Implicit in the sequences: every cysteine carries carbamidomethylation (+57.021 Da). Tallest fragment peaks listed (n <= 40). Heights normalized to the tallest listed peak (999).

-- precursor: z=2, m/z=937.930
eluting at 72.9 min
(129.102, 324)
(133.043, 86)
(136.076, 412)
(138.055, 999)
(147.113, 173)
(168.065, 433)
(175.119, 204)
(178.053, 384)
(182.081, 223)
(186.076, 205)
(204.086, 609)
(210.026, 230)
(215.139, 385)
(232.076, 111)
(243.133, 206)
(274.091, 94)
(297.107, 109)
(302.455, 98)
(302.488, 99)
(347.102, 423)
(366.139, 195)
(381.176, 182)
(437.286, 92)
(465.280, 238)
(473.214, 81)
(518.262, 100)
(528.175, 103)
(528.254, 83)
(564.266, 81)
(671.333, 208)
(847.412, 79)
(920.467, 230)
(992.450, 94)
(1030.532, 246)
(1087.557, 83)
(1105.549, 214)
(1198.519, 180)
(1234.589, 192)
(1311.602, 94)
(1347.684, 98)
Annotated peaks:
133.043 → imm(C(cam))
136.076 → imm(Y)
182.081 → y1
215.139 → a2
243.133 → b2
297.107 → y2
347.102 → int. CAD
528.175 → y4
564.266 → b5
920.467 → b8
1087.557 → b10-18
1105.549 → b10
1198.519 → y10
1234.589 → b11
1311.602 → y11
1347.684 → b12
Call: ELSSFIDKGQELCADY (prob. 99%)
Chemical formula: C81H123N19O30S | Theoretical neutral mass: 1873.8404 Da | Organism: Homo sapiens | Termini: one end was not made by the enzyme | Stretches of unproven order: E1-L2, S3-F5, D7-K8, G9-Q10, C13-A14

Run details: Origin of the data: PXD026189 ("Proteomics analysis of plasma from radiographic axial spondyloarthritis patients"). Taxon: Homo sapiens. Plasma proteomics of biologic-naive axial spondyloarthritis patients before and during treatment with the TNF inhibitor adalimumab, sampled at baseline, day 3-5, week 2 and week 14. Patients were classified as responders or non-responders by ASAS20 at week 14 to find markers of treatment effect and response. Experimental condition: material: depleted plasma; time: baseline; treatment: none (pre-treatment); clinical group: axial spondyloarthritis, non-responder. Digested with trypsin. Which instrument? Q Exactive HF.